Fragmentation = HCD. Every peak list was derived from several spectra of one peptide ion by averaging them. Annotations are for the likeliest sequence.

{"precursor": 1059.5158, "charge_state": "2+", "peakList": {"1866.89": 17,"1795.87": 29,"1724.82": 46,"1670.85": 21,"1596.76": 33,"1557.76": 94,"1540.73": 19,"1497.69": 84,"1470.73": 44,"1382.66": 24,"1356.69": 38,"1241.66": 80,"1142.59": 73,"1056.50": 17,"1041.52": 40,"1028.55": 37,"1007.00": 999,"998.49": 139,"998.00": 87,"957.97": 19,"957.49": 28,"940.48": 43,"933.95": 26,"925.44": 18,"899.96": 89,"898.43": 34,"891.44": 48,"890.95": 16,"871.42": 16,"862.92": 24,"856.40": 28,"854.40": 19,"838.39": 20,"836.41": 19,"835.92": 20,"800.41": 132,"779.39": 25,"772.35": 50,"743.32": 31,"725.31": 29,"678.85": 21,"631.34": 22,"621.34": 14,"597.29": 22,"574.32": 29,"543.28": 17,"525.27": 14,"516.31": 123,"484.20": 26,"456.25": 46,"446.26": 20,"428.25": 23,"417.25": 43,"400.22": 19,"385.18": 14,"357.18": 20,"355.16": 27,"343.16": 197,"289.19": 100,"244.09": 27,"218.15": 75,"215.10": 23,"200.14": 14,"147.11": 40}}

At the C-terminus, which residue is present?
Lysine (K)

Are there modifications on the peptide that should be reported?
Yes, the peptide has carbamidomethylation on M11.

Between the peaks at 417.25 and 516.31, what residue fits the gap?
The spacing comes out at 99.06. That corresponds to valine (V), residue mass 99.07.

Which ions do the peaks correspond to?
  147.11 y1
  218.15 y2
  289.19 y3
  417.25 y4
  516.31 y5
  631.34 y6
  215.10 b2
  343.16 b3
  456.25 b4
  543.28 b5
  772.35 b7
  871.42 b8
  1056.50 b10
  200.14 y2-H2O
  400.22 y4-NH3
  525.27 b5-H2O
  1382.66 b12-H2O
  428.25 a4
  357.18 int. DQL

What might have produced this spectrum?
VDQLSNDVNAM(cam)RSDVQAAK
How sure: probable
Alternatives: none

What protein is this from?
Major outer membrane lipoprotein Lpp (lpp, P69776), residues 41 to 59.

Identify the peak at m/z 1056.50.
Assignment for m/z 1056.50: b10, i.e. the first 10 residues (VDQLSNDVNA), charge 1+.